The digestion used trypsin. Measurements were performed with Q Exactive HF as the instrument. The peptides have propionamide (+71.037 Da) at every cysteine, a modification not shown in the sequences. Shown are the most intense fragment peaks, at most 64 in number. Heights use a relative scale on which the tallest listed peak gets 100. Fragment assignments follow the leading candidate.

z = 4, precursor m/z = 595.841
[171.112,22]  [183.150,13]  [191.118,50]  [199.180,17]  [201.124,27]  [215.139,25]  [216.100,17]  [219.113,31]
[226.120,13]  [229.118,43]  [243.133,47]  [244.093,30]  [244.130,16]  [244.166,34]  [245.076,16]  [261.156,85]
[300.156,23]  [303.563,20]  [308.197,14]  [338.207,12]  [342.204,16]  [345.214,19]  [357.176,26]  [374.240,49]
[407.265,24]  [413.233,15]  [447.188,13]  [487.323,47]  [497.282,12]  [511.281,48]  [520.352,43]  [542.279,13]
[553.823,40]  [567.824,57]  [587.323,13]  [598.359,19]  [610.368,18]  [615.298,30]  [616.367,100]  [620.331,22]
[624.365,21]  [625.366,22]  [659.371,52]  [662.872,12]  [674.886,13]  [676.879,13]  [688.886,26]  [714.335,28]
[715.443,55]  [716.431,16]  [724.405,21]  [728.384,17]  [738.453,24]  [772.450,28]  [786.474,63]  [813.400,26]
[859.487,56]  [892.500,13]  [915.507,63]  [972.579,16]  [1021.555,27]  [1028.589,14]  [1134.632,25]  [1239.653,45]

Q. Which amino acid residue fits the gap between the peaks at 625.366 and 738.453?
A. The match is leucine or isoleucine (L/I): gap 113.087, residue mass 113.084.

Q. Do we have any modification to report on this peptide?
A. No, there is none to report.

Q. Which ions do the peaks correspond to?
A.
* 261.156 = y2
* 374.240 = y3
* 487.323 = y4
* 244.166 = y4^2
* 616.367 = y5
* 715.443 = y6
* 786.474 = y7
* 915.507 = y8
* 1028.589 = y9
* 219.113 = b2
* 625.366 = b6
* 738.453 = b7
* 1239.653 = b11
* 620.331 = b11^2
* 676.879 = b12^2
* 244.130 = y2-NH3
* 598.359 = y5-H2O
* 724.405 = b13-H2O^2
* 191.118 = a2
* 171.112 = AV internal
* 201.124 = VE-CO internal
* 215.139 = EI-CO internal
* 229.118 = VE internal
* 243.133 = EI internal
* 245.076 = ED internal
* 300.156 = EAV internal
* 308.197 = PPL internal
* 342.204 = VEI internal
* 407.265 = PPLV internal
* 520.352 = PPLVI internal

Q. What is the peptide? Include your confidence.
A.
  FAPPLVIKEDEILEAVEIINK [99%]
Likely interfering peptide: NEILDEVISLSQVTPK (3+, m/z 595.66): b2 244.093, y3 345.214, b3 357.176, y6 659.371, b6 714.335, b7 813.400, y8 859.487, y9 972.579